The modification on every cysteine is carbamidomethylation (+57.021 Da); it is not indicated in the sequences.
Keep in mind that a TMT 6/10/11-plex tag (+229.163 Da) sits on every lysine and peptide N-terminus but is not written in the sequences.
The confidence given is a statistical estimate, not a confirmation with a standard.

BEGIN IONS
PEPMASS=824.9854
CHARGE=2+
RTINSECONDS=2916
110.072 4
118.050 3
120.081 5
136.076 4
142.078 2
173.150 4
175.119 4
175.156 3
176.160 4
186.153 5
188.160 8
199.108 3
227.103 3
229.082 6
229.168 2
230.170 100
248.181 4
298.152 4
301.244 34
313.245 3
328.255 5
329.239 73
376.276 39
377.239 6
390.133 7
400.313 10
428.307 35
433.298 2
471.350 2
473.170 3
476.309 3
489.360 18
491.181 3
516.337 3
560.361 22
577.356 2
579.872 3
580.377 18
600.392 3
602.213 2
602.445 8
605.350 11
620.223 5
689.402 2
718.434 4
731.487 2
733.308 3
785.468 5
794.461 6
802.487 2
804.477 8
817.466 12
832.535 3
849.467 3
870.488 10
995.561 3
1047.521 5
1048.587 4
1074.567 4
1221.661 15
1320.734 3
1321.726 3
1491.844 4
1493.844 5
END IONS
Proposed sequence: VVPEM[Dioxidation]TEILK, probability 90%
Calculated mass: 1647.9523 Da; Precursor mass error: +2.4 ppm; Matched intensity: 63%; Backbone bonds with an ion: 8 of 9; From protein: Electron transfer flavoprotein subunit alpha, mitochondrial (Etfa, Q99LC5); Residues whose order the peaks leave open: P3-E4
Labelled peaks:
mz,ion
376.276,y1
489.360,y2
602.445,y3
731.487,y4
832.535,y5
995.561,y6
1221.661,y8
1320.734,y9
329.239,b1
428.307,b2
1047.521,b7
471.350,y2-18
301.244,a1
400.313,a2
199.108,internal PE-28
227.103,internal PE
390.133,internal PEM[Dioxidation]
491.181,internal PEM[Dioxidation]T
620.223,internal PEM[Dioxidation]TE
733.308,internal PEM[Dioxidation]TEI
230.170,whole tag
1321.726,y9 iso1

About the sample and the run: The sample originates from Mus musculus. The digesting enzyme was trypsin. How were the spectra acquired? On Q Exactive, using HCD.